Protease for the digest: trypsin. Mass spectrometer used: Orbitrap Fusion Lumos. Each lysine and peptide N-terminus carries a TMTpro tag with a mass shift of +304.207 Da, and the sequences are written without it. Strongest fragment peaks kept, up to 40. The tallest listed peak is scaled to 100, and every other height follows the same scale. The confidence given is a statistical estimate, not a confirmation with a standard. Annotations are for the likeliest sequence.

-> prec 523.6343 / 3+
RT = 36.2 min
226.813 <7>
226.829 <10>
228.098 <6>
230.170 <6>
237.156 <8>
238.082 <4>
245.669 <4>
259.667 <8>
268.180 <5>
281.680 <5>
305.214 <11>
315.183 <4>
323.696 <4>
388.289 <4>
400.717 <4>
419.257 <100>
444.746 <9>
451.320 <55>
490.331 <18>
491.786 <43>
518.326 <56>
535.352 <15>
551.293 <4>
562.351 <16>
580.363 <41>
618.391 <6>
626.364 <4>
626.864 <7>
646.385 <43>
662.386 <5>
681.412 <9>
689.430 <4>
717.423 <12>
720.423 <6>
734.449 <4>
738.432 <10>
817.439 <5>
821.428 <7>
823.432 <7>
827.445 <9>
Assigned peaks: {"y(2)-H2O^2": 281.680, "whole tag": 305.214, "b(1)": 419.257, "y(1)": 451.320, "a(2)": 490.331, "b(2)": 518.326, "y(2)-H2O": 562.351, "y(2)": 580.363, "a(3)": 618.391, "b(3)": 646.385, "y(3)": 681.412, "a(4)": 689.430, "b(4)": 717.423, "y(4)-H2O": 720.423, "y(4)": 738.432}
Call: NVQANGTEK
Conf.: 99%
Mods: only the fixed ones; Theoretical neutral mass: 1567.8815 Da; Matched intensity: 67%; Cleavages seen: 8 of 8; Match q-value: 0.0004; Residues the ladder does not order: none